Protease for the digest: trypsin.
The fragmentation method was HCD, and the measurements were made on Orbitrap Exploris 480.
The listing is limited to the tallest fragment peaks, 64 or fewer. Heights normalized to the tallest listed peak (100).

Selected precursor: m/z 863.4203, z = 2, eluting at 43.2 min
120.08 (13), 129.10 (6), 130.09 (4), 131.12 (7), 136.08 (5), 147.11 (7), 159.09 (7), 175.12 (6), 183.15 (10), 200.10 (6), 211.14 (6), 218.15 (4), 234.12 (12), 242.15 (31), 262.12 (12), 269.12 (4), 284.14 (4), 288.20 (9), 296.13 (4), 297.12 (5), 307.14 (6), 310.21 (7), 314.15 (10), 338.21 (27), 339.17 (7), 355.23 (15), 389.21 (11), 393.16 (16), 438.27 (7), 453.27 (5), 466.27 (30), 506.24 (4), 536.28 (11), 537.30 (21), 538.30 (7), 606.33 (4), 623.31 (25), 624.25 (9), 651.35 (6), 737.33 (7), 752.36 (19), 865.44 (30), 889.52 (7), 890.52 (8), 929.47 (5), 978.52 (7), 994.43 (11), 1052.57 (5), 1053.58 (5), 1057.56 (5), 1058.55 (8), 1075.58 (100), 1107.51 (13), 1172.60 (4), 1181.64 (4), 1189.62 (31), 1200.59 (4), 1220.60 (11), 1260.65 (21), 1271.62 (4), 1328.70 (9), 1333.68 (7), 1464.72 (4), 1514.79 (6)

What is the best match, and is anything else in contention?
NFMLLIEQLGMEC(+57.02)K
Confidence in the match: 99%

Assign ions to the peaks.
imm F	120.08
y1-18	129.10
y1-17	130.09
y1	147.11
a2	234.12
b2	262.12
y2	307.14
b3	393.16
b4	506.24
y5	624.25
y6	737.33
y8	994.43
y9	1107.51
y10	1220.60
y11	1333.68
y12	1464.72

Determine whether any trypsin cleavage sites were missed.
No missed sites.